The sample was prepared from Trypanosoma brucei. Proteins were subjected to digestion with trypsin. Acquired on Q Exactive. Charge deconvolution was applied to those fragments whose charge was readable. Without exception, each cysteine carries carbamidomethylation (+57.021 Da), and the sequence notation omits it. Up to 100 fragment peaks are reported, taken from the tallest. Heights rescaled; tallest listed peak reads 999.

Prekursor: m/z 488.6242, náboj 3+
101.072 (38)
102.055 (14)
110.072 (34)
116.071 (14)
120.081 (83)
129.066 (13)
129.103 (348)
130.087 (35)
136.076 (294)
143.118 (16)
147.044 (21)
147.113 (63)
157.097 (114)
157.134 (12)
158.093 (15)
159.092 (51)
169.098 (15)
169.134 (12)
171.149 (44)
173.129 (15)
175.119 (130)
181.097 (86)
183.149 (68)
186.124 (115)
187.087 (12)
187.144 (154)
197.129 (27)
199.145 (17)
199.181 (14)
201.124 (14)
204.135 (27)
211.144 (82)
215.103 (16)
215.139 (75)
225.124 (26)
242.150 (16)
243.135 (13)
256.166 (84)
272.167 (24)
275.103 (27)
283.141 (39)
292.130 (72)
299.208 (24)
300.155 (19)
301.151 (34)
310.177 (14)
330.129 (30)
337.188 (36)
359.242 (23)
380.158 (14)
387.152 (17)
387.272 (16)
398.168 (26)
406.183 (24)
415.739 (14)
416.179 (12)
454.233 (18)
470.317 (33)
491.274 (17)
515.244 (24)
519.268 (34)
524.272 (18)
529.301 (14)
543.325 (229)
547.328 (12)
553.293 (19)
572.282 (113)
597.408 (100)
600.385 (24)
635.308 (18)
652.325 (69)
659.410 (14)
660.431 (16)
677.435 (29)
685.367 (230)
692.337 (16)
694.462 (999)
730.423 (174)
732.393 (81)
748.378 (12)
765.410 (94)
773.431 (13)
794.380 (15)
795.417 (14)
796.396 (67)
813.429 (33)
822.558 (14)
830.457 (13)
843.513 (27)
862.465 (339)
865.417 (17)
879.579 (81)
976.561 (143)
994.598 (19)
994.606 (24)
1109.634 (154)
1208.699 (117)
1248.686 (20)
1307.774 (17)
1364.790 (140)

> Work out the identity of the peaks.
175.12 (y1 +R), 387.27 (y3 +LV), 597.41 (y5 +PL), 299.21 (y5++), 694.46 (y6 +P), 822.56 (y7 +K), 879.58 (y8 +G), 994.61 (y9 +D), 1109.63 (y10 +D), 1208.70 (y11 +V), 1307.77 (y12 +V), 1364.79 (y13 +G), 157.10 (b2 +VG), 256.17 (b3 +V), 158.09 (y1-NH3), 677.44 (y6-NH3), 129.10 (a2), 301.15 (int(DGK)), 330.13 (int(VDD)), 387.15 (int(VDDG)), 416.18 (int(DDGK))

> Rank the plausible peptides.
VGVVDDGKPPLLVR [confident, 99%]

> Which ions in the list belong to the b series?
b2 and b3.

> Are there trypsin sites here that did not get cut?
Zero missed sites.